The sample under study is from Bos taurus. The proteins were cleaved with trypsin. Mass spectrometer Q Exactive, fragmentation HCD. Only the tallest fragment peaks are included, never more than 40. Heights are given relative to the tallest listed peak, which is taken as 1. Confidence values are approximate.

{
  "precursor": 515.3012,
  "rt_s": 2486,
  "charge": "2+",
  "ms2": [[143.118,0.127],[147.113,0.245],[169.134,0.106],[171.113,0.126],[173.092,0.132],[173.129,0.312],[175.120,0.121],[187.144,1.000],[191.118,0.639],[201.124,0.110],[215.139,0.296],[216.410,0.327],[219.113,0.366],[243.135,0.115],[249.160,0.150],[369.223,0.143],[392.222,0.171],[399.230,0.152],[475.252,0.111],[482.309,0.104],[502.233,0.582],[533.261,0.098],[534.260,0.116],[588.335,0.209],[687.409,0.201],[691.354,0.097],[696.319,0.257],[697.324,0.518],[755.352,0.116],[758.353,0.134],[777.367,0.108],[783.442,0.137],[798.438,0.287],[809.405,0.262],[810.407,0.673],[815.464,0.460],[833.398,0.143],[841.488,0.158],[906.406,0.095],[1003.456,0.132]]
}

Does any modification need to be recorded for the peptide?
No, there is none to report.

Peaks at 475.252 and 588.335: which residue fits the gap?
The interval measures 113.083 and matches leucine or isoleucine (L/I), residue mass 113.084.

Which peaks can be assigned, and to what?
{"y1 +K": 147.113, "y4 +QAE": 475.252, "y5 +L": 588.335, "y6 +V": 687.409, "y7 +Q": 815.464, "b2 +TI": 215.139, "y7-NH3": 798.438, "y7-H2O 2+": 399.230, "a2": 187.144}

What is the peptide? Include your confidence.
TIQVLQAEK
Certainty: 99%

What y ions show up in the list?
y1, y4, y5, y6 and y7.